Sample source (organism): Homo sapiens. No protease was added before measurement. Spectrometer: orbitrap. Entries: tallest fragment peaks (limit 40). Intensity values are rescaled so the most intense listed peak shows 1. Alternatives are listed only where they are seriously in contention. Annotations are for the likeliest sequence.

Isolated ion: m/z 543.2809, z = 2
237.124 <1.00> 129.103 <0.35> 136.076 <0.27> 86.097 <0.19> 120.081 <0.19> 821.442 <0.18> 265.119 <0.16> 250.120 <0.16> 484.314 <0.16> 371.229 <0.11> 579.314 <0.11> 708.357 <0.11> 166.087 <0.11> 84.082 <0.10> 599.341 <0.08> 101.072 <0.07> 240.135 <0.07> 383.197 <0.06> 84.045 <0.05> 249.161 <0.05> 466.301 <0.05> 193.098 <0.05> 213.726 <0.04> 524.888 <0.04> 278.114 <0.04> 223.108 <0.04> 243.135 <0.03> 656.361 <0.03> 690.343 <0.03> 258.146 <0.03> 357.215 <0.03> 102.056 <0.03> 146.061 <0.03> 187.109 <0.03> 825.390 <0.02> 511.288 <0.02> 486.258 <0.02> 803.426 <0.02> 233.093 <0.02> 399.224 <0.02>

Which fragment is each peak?
166.087 = y1 | 223.108 = y2 | 579.314 = y5 | 708.357 = y6 | 821.442 = y7 | 265.119 = b2 | 690.343 = y6-H2O | 803.426 = y7-H2O | 237.124 = a2 | 240.135 = int(EK-H2O) | 243.135 = int(LE) | 258.146 = int(EK) | 357.215 = int(KID) | 371.229 = int(LEK) | 484.314 = int(LEKI) | 486.258 = int(EKID) | 84.045 = Imm-E-H2O | 84.082 = Imm-K-NH3 | 86.097 = Imm-L/I | 102.056 = Imm-E | 120.081 = Imm-F | 136.076 = Imm-Y

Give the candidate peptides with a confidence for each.
TYLEKIDGF
Assignment confidence: very high, 99%

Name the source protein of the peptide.
Pentatricopeptide repeat-containing protein 1, mitochondrial (PTCD1, O75127), residues 646 to 654.

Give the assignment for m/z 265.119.
The ion observed at m/z 265.119 is b2. It represents the first 2 residues (TY), charge 1+.

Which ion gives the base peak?
m/z 237.124 is assigned as a2, that is, the first 2 residues (TY), charge 1+, minus CO.

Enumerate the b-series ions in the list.
b2.